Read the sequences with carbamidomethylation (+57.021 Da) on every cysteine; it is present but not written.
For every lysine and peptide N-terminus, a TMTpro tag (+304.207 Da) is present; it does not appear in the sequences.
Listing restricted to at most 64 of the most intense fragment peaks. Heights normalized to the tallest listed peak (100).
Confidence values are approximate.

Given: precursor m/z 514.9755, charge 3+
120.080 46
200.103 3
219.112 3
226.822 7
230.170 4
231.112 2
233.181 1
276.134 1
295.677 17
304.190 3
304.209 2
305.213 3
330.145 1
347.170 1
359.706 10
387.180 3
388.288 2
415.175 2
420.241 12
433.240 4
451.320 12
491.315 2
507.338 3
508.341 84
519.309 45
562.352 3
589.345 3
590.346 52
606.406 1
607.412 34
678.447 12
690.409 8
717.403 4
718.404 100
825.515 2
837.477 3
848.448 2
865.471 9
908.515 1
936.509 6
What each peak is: y1 +K (451.320); y2 +G (508.341); y3 +V (607.412); y3++ (304.209); y4 +A (678.447); y5 +F (825.515); b1 +D (420.241); b2 +V (519.309); b3 +A (590.346); b4 +Q (718.404); b5 +F (865.471); b6 +A (936.509); b5-NH3 (848.448); a2 (491.315); a4 (690.409); a5 (837.477); a6 (908.515); int AQ (200.103); int FA (219.112); int QF (276.134); int AQF (347.170); Imm-F (120.080); cleaved tag (305.213)
Candidate: DVAQFAVGK (confidence 99%)
Mods: only the fixed ones | Precursor error: -1.0 ppm | Bonds covered: 8 of 8 | From protein: A rare lipoprotein A (rlpA, Q6MI39)

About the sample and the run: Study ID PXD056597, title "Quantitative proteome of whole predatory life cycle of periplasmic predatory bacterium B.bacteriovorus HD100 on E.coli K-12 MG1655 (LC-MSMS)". Taxonomy: Bdellovibrio bacteriovorus HD100. Sample conditions: strain: HD100 and K-12 MG1655; material: cell pellet; genotype: wild type; medium: Ca/HEPES buffer. Protease: trypsin. The measurements were made on Orbitrap Fusion Lumos.